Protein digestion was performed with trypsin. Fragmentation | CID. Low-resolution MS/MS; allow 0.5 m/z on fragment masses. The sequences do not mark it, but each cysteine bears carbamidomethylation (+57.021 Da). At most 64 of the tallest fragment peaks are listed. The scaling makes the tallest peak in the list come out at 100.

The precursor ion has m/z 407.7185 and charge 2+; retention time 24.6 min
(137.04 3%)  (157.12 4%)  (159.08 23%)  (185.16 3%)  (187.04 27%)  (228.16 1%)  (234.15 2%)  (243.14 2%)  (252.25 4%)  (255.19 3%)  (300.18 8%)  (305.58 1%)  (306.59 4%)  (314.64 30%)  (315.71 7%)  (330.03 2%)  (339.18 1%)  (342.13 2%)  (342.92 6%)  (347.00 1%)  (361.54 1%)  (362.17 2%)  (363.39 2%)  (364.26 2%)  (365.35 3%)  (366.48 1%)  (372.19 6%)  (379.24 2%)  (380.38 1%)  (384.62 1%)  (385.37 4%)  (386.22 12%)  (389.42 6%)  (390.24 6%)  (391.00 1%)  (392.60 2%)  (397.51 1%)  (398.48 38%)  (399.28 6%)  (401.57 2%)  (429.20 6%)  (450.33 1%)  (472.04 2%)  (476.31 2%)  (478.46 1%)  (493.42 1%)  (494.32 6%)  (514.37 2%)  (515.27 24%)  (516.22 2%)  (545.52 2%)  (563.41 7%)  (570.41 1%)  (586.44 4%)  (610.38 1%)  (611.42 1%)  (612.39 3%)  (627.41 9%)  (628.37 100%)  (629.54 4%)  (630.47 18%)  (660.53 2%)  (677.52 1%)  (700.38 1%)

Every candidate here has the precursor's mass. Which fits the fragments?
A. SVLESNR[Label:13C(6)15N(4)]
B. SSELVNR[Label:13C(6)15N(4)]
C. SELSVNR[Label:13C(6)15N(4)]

Answer: A
The counts of b and y ions that match are 10 for A, 5 for B and 8 for C.

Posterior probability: 99%
Peak labels: 159.08 (a2), 185.16 (y1), 187.04 (b2), 300.18 (b3), 314.64 (y5++), 386.22 (y3), 398.48 (precursor-H2O++), 429.20 (b4), 515.27 (y4), 612.39 (b6-H2O), 628.37 (y5), 629.54 (y5 iso1), 630.47 (b6)